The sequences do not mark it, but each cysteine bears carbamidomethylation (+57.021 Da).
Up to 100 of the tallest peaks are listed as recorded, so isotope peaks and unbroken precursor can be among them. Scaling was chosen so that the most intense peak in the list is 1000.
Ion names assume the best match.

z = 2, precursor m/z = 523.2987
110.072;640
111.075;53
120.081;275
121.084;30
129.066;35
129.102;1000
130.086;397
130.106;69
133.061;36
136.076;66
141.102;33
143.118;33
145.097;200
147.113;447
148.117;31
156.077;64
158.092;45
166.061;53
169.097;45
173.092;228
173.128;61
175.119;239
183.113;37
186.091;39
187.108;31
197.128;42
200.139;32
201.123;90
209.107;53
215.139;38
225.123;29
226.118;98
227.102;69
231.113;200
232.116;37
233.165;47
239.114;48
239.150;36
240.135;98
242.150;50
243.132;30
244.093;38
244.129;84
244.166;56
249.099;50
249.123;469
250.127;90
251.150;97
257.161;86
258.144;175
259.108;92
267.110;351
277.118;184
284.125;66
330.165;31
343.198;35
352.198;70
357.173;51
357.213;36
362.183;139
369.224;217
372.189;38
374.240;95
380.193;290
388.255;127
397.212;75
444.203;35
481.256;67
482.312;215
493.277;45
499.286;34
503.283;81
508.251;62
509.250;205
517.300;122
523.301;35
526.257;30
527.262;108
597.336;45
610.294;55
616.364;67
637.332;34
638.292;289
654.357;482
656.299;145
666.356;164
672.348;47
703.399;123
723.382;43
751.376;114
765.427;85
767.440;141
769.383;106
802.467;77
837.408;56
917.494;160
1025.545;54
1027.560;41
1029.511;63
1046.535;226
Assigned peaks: 129.102 (y1-H2O), 130.086 (y1-NH3), 130.106 (y1-H2O 13C), 147.113 (y1), 148.117 (y1 13C), 226.118 (b2-H2O), 227.102 (b2-NH3), 244.129 (b2), 330.165 (int. SLE), 343.198 (b3), 357.213 (y3-NH3), 374.240 (y3), 503.283 (y4), 523.301 (precursor++), 616.364 (y5), 703.399 (y6), 802.467 (y7), 917.494 (y8)
Ranking:
  KDVSLENLK 0.99
Modified residues: none
Molecular formula: C45H80N12O16
Theoretical neutral mass: 1044.5815 Da
Precursor mass error: +1.3 ppm
Explained intensity: 25%
Backbone bonds with an ion: 7 of 8
Observed mass: 1044.583 Da
Residues whose order the peaks leave open: N7-L8

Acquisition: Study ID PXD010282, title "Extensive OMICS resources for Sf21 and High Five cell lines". The study's record names Spodoptera frugiperda and Trichoplusia ni. Proteins were proteolysed with trypsin. Charge deconvolution was applied to those fragments whose charge was readable.